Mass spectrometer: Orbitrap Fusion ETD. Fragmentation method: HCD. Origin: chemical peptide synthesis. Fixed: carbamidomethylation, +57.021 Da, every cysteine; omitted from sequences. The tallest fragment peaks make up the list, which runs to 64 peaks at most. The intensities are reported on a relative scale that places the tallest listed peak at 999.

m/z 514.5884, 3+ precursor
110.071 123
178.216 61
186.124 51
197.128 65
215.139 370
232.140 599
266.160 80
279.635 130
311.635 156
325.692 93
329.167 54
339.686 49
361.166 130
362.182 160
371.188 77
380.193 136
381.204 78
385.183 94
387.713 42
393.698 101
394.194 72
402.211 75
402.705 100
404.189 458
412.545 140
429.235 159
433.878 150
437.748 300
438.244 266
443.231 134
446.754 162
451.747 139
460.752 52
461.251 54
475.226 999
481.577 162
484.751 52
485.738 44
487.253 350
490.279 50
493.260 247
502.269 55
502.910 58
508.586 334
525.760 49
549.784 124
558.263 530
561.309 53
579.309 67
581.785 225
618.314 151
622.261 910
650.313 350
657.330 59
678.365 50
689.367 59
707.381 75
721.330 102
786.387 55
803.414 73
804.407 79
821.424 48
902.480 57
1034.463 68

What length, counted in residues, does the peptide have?
Residues: 14.

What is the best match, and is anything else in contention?
EIHKAQNVM[+15.9949]AGN[+0.9840]GR, 98%

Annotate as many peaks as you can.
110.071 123 immonium H
178.216 61 unknown
186.124 51 unknown
197.128 65 unknown
215.139 370 a2
232.140 599 y2
266.160 80 int(HK)
279.635 130 y6-CH4SO^2+
311.635 156 y6^2+
325.692 93 unknown
329.167 54 y7-CH4SO^2+
339.686 49 unknown
361.166 130 y7^2+
362.182 160 b3-H2O
371.188 77 unknown
380.193 136 b3
381.204 78 unknown
385.183 94 unknown
387.713 42 unknown
393.698 101 unknown
394.194 72 unknown
402.211 75 b7-H2O^2+
402.705 100 b7-NH3^2+
404.189 458 y4
412.545 140 unknown
429.235 159 unknown
433.878 150 y12^3+
437.748 300 unknown
438.244 266 unknown
443.231 134 unknown
446.754 162 unknown
451.747 139 b8-H2O^2+
460.752 52 b8^2+
461.251 54 b8^2+ isotope
475.226 999 y5
481.577 162 unknown
484.751 52 unknown
485.738 44 unknown
487.253 350 unknown
490.279 50 b4-H2O
493.260 247 p-CH4SO^3+
502.269 55 unknown
502.910 58 unknown
508.586 334 p-H2O^3+
525.760 49 b9-NH3^2+
549.784 124 y11-CH4SO^2+
558.263 530 y6-CH4SO
561.309 53 b5-H2O
579.309 67 unknown
581.785 225 y11^2+
618.314 151 y12-CH4SO^2+
622.261 910 y6
650.313 350 y12^2+
657.330 59 y7-CH4SO
678.365 50 unknown
689.367 59 b6-H2O
707.381 75 b6
721.330 102 y7
786.387 55 unknown
803.414 73 b7-H2O
804.407 79 b7-NH3
821.424 48 b7
902.480 57 b8-H2O
1034.463 68 y10